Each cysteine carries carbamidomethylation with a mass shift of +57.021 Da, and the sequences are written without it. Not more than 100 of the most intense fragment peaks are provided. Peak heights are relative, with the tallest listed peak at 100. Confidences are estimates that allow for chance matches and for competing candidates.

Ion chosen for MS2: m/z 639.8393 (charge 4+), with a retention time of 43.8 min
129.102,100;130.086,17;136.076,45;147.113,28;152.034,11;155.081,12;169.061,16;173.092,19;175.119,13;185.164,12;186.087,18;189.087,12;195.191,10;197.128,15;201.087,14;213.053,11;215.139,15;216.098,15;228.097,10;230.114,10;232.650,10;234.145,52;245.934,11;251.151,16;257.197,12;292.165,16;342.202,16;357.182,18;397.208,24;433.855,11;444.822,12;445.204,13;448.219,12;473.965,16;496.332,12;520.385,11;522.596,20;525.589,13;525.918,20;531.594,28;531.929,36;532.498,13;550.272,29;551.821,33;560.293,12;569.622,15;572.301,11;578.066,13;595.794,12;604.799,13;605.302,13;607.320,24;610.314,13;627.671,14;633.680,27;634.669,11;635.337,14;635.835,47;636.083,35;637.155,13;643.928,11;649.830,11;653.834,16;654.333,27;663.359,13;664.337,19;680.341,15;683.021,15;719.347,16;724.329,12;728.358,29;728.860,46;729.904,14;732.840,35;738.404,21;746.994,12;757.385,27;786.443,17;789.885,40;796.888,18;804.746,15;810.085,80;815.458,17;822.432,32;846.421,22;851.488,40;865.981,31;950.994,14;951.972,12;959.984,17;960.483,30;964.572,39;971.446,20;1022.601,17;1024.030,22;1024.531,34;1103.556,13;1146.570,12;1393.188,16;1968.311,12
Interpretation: KPERSDLSADINEHLIVELYSK (prob. 0.99)
Modified residues: none
Organism: Escherichia coli
Residues the ladder does not order: P2-D6, L7-S8, A9-D10, I11-E13, V17-E18
Fragment ions: 129.10 y1-H2O, 810.09 y21 3+, 234.15 y2, 728.86 b13 2+ iso1, 136.08 imm(Y), 851.49 y7, 964.57 y8, 531.93 b14 3+ iso1, 1024.53 b18 2+ iso1, 822.43 y14 2+, 728.36 b13 2+, 550.27 b10 2+, 531.59 b14 3+, 147.11 y1, 397.21 y3, 1024.03 b18 2+, 738.40 y6, 796.89 b14 2+, 357.18 b6 2+, 130.09 y1-NH3, 342.20 int. IVE, 719.35 b13-H2O 2+, 683.02 b18 3+, 635.34 precursor-H2O 4+, 950.99 b17-NH3 2+

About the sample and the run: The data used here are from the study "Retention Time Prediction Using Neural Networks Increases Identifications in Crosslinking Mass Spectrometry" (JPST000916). Sample origin: Escherichia coli. Conditions of this sample: material: Fanconi anaemia monoubiquitin ligase complex; extract: SCX fractionation; fraction: SCX 25 to 28. The sample was digested using trypsin. The data come from Q Exactive.